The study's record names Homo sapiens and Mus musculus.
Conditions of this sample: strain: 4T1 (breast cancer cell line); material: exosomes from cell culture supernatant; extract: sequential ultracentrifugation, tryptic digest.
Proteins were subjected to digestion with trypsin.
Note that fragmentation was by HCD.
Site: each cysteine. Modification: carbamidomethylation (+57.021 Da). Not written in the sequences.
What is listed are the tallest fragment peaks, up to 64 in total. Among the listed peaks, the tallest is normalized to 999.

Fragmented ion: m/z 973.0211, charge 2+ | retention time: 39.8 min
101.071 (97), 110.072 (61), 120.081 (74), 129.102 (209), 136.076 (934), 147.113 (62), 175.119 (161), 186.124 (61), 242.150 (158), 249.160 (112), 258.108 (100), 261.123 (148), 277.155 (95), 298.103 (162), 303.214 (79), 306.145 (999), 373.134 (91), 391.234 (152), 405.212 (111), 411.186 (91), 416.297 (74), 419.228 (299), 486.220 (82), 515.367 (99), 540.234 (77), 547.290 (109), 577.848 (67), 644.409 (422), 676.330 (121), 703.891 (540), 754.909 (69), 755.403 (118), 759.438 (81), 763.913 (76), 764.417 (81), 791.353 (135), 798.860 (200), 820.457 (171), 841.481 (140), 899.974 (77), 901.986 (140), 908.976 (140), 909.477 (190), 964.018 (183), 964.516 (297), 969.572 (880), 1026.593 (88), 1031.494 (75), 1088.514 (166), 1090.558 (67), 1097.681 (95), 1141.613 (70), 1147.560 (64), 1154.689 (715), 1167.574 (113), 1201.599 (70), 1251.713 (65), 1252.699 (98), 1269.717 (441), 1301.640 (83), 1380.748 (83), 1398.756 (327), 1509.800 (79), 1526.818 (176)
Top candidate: AAYLQEN[+0.9840]GKPLDEVLRK (prob. 0.99)
Modifications: deamidation on N7 | Formula: C86H141N23O28 | Theoretical neutral mass: 1944.0316 Da | Precursor mass error: -2.1 ppm | Explained intensity: 76% | Bond coverage: 13 of 16 | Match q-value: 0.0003 | From protein: Annexin A1 (Anxa1, P10107) | Stretches of unproven order: G8-K9, P10-L11
Peaks accounted for: 101.071 immonium Q, 129.102 y1-H2O, 136.076 immonium Y, 147.113 y1, 186.124 int GK, 242.150 int LQ, 249.160 int YL-CO, 258.108 int QE, 277.155 int YL, 303.214 y2, 306.145 b3, 373.134 int QEN[+0.9840], 391.234 a4, 405.212 int YLQ, 416.297 y3, 419.228 b4, 486.220 int LQEN[+0.9840], 515.367 y4, 547.290 b5, 577.848 y10++, 644.409 y5, 676.330 b6, 754.909 y13-H2O++, 755.403 y13-NH3++, 759.438 y6, 763.913 y13++, 764.417 y13++ M+1, 791.353 b7, 820.457 y14++, 899.974 b16++, 901.986 y15++, 964.018 p-H2O++, 964.516 p-NH3++, 969.572 y8, 1154.689 y10, 1251.713 y11-H2O, 1252.699 y11-NH3, 1269.717 y11, 1301.640 b12, 1380.748 y12-H2O, 1398.756 y12, 1509.800 y13-NH3, 1526.818 y13